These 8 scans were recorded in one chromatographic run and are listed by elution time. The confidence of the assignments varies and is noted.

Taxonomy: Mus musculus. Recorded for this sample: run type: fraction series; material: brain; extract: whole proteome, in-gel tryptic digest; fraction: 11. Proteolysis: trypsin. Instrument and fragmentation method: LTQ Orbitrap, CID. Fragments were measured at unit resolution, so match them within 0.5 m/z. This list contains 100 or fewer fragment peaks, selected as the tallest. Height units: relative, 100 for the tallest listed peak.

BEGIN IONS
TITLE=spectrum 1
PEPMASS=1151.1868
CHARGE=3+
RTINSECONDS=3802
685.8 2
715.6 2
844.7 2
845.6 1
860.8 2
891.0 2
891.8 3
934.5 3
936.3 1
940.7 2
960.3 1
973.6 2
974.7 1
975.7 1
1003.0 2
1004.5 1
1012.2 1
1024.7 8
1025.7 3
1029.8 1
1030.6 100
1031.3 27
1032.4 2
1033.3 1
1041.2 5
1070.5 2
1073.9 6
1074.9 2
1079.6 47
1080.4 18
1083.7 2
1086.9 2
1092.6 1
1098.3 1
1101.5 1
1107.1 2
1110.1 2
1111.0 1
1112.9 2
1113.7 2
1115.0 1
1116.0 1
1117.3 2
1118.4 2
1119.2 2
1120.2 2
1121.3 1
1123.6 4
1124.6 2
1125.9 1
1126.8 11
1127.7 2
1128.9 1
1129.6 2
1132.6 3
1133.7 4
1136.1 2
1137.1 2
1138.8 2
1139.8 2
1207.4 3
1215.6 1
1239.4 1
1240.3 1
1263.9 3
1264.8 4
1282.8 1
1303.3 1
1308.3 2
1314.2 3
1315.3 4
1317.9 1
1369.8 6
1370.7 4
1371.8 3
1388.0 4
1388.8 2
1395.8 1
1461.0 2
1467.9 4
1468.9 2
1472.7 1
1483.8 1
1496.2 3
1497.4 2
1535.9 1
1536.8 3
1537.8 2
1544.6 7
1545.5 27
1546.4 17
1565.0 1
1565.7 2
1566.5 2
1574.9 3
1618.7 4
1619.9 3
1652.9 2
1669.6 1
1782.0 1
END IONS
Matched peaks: 973.6 is y9 | 1369.8 is y13 | 1083.7 is y20^2 | 1545.5 is y28^2 | 1030.6 is y28^3 | 1618.7 is y29^2 +F | 1079.6 is y29^3 | 1118.4 is b20^2 | 1574.9 is b28^2 | 1024.7 is y28-H2O^3 | 974.7 is y9+i | 1370.7 is y13+i
ID: ITFPGC[Carbamidomethyl]FTNSC[Carbamidomethyl]C[Carbamidomethyl]SHPLSN[Deamidated]PGELEENNAIGVK as its M+1 isotope - 45%; or ITFPGC[Carbamidomethyl]FTN[Deamidated]SC[Carbamidomethyl]C[Carbamidomethyl]SHPLSNPGELEENNAIGVK as its M+1 isotope - 45%
Precursor neutral mass: 3450.539 Da (M+1 peak)

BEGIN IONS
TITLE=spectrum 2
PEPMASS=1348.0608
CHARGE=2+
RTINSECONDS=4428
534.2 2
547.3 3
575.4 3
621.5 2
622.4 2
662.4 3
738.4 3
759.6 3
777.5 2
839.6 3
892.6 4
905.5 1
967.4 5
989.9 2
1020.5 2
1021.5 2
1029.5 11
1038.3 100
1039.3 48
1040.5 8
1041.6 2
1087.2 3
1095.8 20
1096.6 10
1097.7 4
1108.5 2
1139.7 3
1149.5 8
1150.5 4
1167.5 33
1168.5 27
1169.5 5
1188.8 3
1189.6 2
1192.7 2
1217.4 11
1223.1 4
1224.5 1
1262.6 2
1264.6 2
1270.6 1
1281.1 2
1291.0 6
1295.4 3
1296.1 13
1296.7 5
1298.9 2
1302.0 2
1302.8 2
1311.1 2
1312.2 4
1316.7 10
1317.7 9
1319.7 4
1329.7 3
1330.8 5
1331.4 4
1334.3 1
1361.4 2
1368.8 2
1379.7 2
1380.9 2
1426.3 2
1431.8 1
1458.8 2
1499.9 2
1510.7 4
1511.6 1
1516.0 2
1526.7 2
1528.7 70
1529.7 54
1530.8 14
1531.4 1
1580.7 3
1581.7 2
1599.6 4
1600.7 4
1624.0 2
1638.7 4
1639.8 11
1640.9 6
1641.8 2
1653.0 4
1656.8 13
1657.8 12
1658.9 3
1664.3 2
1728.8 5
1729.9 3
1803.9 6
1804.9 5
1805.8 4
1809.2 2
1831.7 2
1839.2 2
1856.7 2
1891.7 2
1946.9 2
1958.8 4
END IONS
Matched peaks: 575.4 is y5 | 738.4 is y6 +Y | 839.6 is y7 +T | 967.4 is y8 +Q | 1316.7 is y11 +GYE | 1528.7 is y13 +PD | 1656.8 is y14 +Q | 1803.9 is y15 +F | 1038.3 is y17^2 +PC[Propionamide] | 1095.8 is y18^2 +D | 1217.4 is y20^2 +GW | 1167.5 is b9 | 1599.6 is b13 | 1728.8 is b14 +E | 1856.7 is b15 +Q | 1510.7 is y13-H2O | 1638.7 is y14-H2O | 1639.8 is y14-NH3 | 1149.5 is b9-H2O | 1139.7 is a9 | 1168.5 is b9+i | 1317.7 is y11+i | 1529.7 is y13+i | 1600.7 is b13+i | 1640.9 is y14-NH3+i | 1657.8 is y14+i | 1729.9 is b14+i | 1804.9 is y15+i
ID: DFGWDPC[Propionamide]FQPDGYEQTYAEMPK - 90%
Explained intensity: 62%
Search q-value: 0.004
Precursor neutral mass: 2694.107 Da

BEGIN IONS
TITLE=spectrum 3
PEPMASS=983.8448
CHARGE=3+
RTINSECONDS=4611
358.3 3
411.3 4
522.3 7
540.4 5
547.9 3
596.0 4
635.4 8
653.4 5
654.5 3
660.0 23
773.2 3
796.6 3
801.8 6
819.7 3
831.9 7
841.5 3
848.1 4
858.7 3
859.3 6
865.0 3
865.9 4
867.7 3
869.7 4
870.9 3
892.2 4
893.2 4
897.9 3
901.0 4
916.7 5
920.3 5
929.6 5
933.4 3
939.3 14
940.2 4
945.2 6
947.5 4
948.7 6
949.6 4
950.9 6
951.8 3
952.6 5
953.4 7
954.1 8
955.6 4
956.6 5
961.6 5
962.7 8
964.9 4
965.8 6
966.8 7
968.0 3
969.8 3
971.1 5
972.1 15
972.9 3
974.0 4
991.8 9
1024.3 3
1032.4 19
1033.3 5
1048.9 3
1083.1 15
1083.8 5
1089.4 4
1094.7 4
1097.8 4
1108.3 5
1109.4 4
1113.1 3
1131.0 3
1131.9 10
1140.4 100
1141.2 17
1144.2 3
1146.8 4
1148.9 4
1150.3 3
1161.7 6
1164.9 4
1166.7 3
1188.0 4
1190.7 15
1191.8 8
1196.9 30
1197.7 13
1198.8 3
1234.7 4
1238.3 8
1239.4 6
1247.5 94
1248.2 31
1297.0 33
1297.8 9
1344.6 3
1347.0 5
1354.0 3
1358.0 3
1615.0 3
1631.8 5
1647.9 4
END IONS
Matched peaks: 1190.7 is y10 | 660.0 is y11^2 +K | 939.3 is y16^2 | 1032.4 is y17^2 +W | 1083.1 is y18^2 +T | 1140.4 is y19^2 +D | 1196.9 is y20^2 +I | 1247.5 is y21^2 +T | 1297.0 is y22^2 +V | 1631.8 is b14 | 1131.9 is y19-NH3^2 | 1238.3 is y21-H2O^2 | 1191.8 is y10+i
ID: EEVVTIDTWM[Oxidation]QGLLKPTC[Propionamide]LYGQLPK - 60%
Precursor neutral mass: 2948.513 Da

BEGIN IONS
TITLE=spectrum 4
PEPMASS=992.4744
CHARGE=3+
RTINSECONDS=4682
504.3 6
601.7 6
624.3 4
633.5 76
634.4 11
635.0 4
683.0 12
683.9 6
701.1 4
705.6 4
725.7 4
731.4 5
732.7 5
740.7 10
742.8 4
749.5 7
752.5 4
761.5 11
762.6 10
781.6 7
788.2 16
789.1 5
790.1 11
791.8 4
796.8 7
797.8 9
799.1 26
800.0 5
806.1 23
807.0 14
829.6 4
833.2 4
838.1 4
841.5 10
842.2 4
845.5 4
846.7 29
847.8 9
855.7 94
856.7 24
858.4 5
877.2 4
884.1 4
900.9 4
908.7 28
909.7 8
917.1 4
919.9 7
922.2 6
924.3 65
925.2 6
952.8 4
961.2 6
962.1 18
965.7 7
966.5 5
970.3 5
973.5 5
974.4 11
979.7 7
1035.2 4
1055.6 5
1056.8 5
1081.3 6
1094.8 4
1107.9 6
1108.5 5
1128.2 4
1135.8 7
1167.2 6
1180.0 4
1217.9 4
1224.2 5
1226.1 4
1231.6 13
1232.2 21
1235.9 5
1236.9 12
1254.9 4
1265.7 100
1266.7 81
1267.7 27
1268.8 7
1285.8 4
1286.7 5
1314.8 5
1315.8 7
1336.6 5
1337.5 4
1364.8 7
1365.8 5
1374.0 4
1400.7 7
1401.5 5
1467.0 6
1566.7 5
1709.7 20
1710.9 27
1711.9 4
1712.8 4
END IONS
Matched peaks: 504.3 is y4 | 761.5 is y7 +GSL | 908.7 is y8 +F | 1055.6 is y9 +M[Oxidation] | 1265.7 is y11 +PL | 633.5 is y11^2 | 1364.8 is y12 +V | 683.0 is y12^2 | 788.2 is y14^2 +PL | 845.5 is y15^2 +D | 1224.2 is y21^2 | 749.5 is b13^2 | 806.1 is b14^2 +L | 1709.7 is b15 +V | 855.7 is b15^2 | 1286.7 is b23^2 | 1108.5 is b10-NH3 | 846.7 is b15-H2O^2 | 740.7 is b13-H2O^2 or b13-NH3^2 | 909.7 is y8+i | 1266.7 is y11+i | 1365.8 is y12+i
ID: DISVLQC[Carbamidomethyl]HGDC[Carbamidomethyl]DPLVPLM[Oxidation]FGSLTVER as its M+1 isotope - 55%; or DISVLQ[Deamidated]C[Carbamidomethyl]HGDC[Carbamidomethyl]DPLVPLM[Oxidation]FGSLTVER - 25%
Precursor neutral mass: 2974.401 Da (M+1 peak)

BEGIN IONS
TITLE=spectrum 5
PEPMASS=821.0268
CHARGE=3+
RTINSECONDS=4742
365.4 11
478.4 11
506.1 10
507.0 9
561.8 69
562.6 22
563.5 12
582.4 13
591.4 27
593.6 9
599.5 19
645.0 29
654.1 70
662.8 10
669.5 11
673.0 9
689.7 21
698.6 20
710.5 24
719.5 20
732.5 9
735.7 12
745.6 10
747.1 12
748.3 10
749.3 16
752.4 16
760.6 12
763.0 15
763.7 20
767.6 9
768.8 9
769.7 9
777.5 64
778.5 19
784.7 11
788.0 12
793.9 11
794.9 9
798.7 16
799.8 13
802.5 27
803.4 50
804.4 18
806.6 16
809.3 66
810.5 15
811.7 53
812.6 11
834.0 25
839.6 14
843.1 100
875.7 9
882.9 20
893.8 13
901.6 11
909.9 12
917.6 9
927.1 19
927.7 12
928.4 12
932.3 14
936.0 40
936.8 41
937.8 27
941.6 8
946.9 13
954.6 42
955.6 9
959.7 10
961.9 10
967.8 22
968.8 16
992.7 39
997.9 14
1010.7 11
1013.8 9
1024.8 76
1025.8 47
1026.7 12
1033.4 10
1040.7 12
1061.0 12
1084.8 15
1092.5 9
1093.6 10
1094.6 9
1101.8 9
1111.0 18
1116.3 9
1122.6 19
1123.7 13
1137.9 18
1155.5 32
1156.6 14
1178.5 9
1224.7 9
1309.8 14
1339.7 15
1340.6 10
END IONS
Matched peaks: 582.4 is y4 | 839.6 is y7 +GAE | 954.6 is y8 +N[Deamidated] | 561.8 is y10^2 +PA | 654.1 is y12^2 +PS | 689.7 is y13^2 +A | 763.0 is y14^2 +M[Oxidation] | 843.1 is y15^2 +C[Carbamidomethyl] | 936.0 is y16^2 +W | 992.7 is y17^2 +L | 365.4 is b3 +C[Carbamidomethyl]GF | 478.4 is b4 +L | 591.4 is b5 +L | 777.5 is b6 +W | 1155.5 is b9 +C[Carbamidomethyl]M[Oxidation]A | 1339.7 is b11 +PS | 811.7 is b14^2 +PAN[Deamidated] | 1122.6 is y10 or y19^2 | 778.5 is b6+i | 955.6 is y8+i | 1156.6 is b9+i | 1340.6 is b11+i
ID: C[Carbamidomethyl]GFLLWC[Carbamidomethyl]M[Oxidation]APSPAN[Deamidated]GAEMLYR - 98%
Explained intensity: 36%
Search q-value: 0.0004
Precursor neutral mass: 2460.059 Da

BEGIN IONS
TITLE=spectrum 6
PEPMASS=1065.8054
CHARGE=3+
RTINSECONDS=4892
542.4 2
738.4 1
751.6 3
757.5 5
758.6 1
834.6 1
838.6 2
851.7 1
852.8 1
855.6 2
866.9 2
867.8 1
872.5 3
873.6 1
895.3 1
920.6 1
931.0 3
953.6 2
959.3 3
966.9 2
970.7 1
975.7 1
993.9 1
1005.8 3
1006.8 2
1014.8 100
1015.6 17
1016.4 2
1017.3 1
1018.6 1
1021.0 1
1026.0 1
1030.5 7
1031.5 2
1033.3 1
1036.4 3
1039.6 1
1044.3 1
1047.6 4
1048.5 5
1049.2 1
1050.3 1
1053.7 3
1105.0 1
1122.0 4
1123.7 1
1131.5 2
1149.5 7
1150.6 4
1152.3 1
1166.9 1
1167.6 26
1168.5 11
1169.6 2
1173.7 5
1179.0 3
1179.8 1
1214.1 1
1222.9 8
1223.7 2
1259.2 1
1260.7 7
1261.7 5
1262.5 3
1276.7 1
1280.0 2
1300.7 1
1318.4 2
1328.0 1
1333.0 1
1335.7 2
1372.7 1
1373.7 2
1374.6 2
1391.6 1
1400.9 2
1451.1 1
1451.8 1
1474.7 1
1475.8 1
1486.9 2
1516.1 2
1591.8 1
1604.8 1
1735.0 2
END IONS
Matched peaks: 757.5 is y6 | 872.5 is y7 +D | 1173.7 is y9 +DW | 1260.7 is y10 +S | 1373.7 is y11 +L | 1014.8 is y17^2 | 1222.9 is y21^2 | 1167.6 is b10 | 1400.9 is b24^2 | 1048.5 is b9-H2O | 959.3 is b17-H2O^2 | 758.6 is y6+i | 873.6 is y7+i | 1168.5 is b10+i | 1261.7 is y10+i | 1374.6 is y11+i
ID: DEYDDLSDLTPAQQETLSDWDSQFTFK as its M+1 isotope - 75%; or DEYDDLSDLTPAQQ[Deamidated]ETLSDWDSQFTFK - 5%
Precursor neutral mass: 3194.394 Da (M+1 peak)

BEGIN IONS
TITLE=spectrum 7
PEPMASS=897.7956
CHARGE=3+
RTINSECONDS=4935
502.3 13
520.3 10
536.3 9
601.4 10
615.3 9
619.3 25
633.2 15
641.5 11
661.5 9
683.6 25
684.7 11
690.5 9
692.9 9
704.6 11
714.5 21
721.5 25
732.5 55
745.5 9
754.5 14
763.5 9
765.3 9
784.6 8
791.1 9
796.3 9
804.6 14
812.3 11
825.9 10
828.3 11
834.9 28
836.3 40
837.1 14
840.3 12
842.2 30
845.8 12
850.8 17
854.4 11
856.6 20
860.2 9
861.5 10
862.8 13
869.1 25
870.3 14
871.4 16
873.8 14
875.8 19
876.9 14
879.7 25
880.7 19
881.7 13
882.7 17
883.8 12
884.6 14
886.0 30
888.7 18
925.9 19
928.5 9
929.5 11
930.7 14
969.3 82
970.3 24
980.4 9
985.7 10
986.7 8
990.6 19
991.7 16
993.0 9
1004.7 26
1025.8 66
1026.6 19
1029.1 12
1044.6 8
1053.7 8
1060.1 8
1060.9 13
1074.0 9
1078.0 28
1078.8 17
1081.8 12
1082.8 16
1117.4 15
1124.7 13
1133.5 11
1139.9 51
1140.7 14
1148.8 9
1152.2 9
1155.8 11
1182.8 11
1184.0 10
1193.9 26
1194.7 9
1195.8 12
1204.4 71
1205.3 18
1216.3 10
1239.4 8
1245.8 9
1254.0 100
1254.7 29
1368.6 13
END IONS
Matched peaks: 745.5 is y7 | 690.5 is y12^2 | 804.6 is y14^2 +EV | 869.1 is y15^2 +E | 969.3 is y17^2 +SL | 1025.8 is y18^2 +I | 1139.9 is y20^2 +DI | 1204.4 is y21^2 +E | 1254.0 is y22^2 +V | 754.5 is b7 | 1216.3 is b22^2 | 641.5 is b6 or y6-NH3 | 836.3 is b15^2 or y22^3
ID: ALVEDIISLEEVDEDM[Oxidation]KSVVEALK as its M+1 isotope - 99%
Explained intensity: 28%
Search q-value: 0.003
Precursor neutral mass: 2690.365 Da (M+1 peak)

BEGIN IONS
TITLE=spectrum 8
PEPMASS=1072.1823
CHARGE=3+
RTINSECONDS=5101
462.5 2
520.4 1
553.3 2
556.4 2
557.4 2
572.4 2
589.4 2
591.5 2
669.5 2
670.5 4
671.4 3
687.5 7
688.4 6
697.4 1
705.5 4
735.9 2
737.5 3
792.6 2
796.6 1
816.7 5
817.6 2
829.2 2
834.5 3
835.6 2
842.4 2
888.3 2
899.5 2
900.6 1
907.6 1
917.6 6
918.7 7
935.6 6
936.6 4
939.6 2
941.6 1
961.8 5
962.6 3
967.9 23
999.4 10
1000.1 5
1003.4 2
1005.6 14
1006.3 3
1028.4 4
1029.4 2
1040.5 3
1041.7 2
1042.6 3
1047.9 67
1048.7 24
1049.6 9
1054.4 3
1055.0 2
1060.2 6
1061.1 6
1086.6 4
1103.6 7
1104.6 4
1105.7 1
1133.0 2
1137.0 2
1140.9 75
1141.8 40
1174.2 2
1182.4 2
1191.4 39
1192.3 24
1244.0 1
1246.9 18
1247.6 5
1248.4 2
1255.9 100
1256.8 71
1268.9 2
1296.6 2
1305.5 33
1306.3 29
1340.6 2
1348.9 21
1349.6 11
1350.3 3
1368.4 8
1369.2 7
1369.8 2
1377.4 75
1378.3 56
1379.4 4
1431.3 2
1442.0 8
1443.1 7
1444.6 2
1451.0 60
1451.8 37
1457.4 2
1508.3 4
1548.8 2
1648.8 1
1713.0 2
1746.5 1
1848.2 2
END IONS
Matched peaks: 1040.5 is y8 | 735.9 is y13^2 | 1047.9 is y18^2 | 1140.9 is y19^2 +W | 1191.4 is y20^2 +T | 1255.9 is y21^2 +E | 1305.5 is y22^2 +V | 1348.9 is y23^2 +S | 1377.4 is y24^2 +G | 1451.0 is y25^2 +F | 967.9 is y25^3 | 1005.6 is y26^3 +L | 705.5 is b7 | 834.5 is b8 +E | 935.6 is b9 +T | 1368.4 is y24-H2O^2 | 687.5 is b7-H2O | 1103.6 is b10-H2O | 999.4 is y17^2 or y26-H2O^3 | 1246.9 is y21-H2O^2 or y21-NH3^2 | 1442.0 is y25-H2O^2 or y25-NH3^2 | 835.6 is b8+i | 936.6 is b9+i | 1041.7 is y8+i | 1104.6 is b10-H2O+i
ID: NSLFGSVETWPWQVLSTGGKEDVSYE[Methyl]ER - 35%; or NSLFGSVETWPWQVLSTGGKEDVSYEE[Methyl]R - 35%; or NSLFGSVETWPWQVLSTGGKEDVSYEER[Methyl] - 5%
Precursor neutral mass: 3213.525 Da